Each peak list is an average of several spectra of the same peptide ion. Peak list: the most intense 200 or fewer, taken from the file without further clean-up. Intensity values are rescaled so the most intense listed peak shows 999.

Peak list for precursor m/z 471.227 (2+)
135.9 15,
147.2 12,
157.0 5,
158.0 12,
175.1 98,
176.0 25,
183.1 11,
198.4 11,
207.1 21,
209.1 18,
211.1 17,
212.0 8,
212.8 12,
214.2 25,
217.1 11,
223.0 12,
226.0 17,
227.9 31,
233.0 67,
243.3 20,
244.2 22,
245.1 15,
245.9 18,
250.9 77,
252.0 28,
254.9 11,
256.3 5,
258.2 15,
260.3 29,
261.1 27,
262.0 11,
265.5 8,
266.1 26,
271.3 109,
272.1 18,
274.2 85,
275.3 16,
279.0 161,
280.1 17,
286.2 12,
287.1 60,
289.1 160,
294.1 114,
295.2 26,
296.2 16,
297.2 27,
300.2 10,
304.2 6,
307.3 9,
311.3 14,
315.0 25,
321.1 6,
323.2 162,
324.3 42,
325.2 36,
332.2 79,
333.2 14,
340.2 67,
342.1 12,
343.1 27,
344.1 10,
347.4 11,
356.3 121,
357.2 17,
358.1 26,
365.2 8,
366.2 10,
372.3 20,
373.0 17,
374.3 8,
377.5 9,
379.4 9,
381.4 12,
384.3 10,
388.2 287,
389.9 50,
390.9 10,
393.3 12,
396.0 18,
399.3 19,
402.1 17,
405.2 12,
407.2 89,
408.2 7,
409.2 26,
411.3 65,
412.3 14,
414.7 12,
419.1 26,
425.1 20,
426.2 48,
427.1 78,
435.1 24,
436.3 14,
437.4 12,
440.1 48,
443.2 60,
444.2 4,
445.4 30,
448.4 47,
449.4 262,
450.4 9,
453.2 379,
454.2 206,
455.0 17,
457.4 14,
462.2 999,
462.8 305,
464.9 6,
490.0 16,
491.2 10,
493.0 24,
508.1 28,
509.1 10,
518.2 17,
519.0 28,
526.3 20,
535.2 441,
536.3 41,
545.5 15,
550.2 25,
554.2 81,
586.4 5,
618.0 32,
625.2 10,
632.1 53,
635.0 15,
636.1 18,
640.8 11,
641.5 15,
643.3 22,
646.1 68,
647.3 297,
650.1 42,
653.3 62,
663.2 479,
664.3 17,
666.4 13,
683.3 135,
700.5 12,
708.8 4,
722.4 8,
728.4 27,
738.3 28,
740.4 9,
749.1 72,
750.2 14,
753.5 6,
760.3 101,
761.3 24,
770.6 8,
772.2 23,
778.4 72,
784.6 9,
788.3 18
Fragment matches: 462.2 (p-H2O++), 663.2 (y5), 535.2 (y4), 388.2 (y3), 279.0 (b2), 289.1 (y2), 760.3 (y6-H2O), 175.1 (y1), 407.2 (b3), 554.2 (b4), 778.4 (y6), 653.3 (b5), 664.3 (y5 isotope), 408.2 (b3 isotope)
Proposed sequence: YDQFVNR (99%)
Formula: C42H60N12O13; Share of listed intensity explained: 38%; Backbone bonds with an ion: 6 of 6; From protein: Lactaldehyde dehydrogenase (aldA, P25553)

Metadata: The sample is from Escherichia coli. Precursor fragmentation: CID. MS2 resolution: low (0.5 m/z tolerance).